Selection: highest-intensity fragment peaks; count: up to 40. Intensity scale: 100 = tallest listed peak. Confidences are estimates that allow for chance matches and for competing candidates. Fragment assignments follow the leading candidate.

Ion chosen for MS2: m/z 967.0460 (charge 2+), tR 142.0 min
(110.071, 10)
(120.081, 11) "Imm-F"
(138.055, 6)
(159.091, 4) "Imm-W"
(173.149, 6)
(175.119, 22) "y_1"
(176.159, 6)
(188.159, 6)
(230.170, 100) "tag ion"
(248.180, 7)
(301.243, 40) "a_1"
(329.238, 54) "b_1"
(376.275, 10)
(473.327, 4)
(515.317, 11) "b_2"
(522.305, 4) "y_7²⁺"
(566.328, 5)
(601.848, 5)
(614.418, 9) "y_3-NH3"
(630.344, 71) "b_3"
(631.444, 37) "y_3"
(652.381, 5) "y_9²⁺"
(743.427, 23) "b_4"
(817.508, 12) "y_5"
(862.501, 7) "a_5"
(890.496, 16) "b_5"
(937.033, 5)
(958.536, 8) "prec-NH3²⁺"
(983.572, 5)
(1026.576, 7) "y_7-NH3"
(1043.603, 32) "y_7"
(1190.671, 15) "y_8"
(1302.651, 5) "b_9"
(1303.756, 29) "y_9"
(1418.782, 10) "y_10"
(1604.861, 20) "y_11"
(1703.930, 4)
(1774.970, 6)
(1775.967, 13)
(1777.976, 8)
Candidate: [TMT6plex]-VWDLFPEADK[TMT6plex]VR
Probability correct: 0.99
Chemical formula: C85[13C]8H143N19[15N]2O23
Matched intensity: 84%
Bond coverage: 8 of 11
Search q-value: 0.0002
From protein: Eukaryotic translation initiation factor 3 subunit C (Eif3c, Q8R1B4)
Residues: 763-774
Protein's organism: Mus musculus
Precursor neutral mass: 1932.077 Da
Residues whose order the peaks leave open: P6-E7, A8-D9, K10-V11

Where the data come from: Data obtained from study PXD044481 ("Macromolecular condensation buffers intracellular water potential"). Derived from Mus musculus. Lysis in urea, Lys-C/trypsin digestion, TMT10plex labelling, pooled, basic pH reverse-phase fractionation into 18 fractions, nanoLC-MS/MS on Q Exactive Plus, data-dependent acquisition. The sample: material: primary lung fibroblasts; tmt channels: control, hypoosmotic, hyperosmotic, low temperature, high temperature (duplicates) mixed in one run. Digestion protease: trypsin. The technique used to fragment the peptides was HCD.